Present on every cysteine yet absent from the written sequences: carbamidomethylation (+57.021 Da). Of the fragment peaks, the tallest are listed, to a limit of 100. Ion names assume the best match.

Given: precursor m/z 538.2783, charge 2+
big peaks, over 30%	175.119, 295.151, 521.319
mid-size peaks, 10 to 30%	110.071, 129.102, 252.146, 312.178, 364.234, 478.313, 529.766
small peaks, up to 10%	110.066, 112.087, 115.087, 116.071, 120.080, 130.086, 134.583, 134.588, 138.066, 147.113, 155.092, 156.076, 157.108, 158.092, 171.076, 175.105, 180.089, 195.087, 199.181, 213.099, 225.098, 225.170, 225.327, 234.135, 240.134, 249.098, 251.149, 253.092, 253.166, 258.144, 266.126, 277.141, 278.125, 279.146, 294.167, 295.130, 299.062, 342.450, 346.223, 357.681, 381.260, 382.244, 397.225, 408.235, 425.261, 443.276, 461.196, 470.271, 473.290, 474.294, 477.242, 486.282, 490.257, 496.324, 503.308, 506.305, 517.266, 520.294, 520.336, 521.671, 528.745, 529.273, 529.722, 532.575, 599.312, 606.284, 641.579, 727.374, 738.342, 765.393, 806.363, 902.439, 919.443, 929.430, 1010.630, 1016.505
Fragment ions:
ion	m/z
y1	175.119
y4	477.242
y5	606.284
y7	806.363
y8	919.443
b4	470.271
b5	599.312
b6	727.374
y1-H2O	157.108
y1-NH3	158.092
y5-NH3^2	295.130
b2-NH3	253.166
p-H2O^2	529.273
p-NH3^2	529.766
immonium R-NH3	112.087
Match: RIAEEQSSR, probability 99%
Modified residues: none; Error: +0.2 ppm; Share of listed intensity explained: 30%; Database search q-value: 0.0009; Measured neutral mass: 1074.542 Da

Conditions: The proteins were cleaved with trypsin. Fragment spectra were generated by HCD and measured on Orbitrap Exploris 480.